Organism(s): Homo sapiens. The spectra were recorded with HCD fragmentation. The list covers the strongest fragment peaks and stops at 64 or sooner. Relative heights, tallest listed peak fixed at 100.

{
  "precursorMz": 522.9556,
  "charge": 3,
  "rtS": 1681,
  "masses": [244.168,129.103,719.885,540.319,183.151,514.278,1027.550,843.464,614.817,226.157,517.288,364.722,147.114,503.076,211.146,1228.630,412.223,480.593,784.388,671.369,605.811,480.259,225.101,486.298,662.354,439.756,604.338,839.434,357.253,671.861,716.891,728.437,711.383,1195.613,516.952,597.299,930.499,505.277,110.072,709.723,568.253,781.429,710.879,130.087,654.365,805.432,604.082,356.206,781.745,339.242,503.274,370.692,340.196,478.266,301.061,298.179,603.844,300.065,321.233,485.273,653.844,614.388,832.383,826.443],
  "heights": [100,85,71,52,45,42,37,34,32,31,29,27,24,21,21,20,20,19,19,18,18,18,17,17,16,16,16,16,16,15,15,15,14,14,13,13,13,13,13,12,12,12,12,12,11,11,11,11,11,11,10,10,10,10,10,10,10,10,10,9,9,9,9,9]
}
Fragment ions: 147.114 [y1], 244.168 [y2], 357.253 [y3], 486.298 [y4], 614.388 [y5], 728.437 [y6], 364.722 [y6++], 843.464 [y7], 930.499 [y8], 1027.550 [y9], 514.278 [y9++], 1228.630 [y11], 614.817 [y11++], 719.885 [y13++], 480.259 [y13+++], 226.157 [b2], 339.242 [b3], 540.319 [b5], 839.434 [b8], 605.811 [b11++], 662.354 [b12++], 710.879 [b13++], 129.103 [y1-H2O], 130.087 [y1-NH3], 356.206 [y6-NH3++], 826.443 [y7-NH3], 505.277 [y9-H2O++], 321.233 [b3-H2O], 597.299 [b11-NH3++], 653.844 [b12-NH3++], 516.952 [precursor-H2O+++], 517.288 [precursor-NH3+++], 183.151 [PI-CO internal], 211.146 [PI internal], 298.179 [PIS internal], 412.223 [PISN internal], 485.273 [NKEL internal], 480.593 [y13+++ M+1], 711.383 [b13++ M+1]
Peptide call: KPISNPSDNKELPK (0.99)
Elemental formula: C68H115N19O23
Calculated monoisotopic mass: 1565.8413 Da
Share of listed intensity explained: 75%
Bond coverage: 12 of 13
Protein match: Trans-Golgi network integral membrane protein 2 (TGOLN2, O43493)
Protein positions: 264-277
Protein's organism: Homo sapiens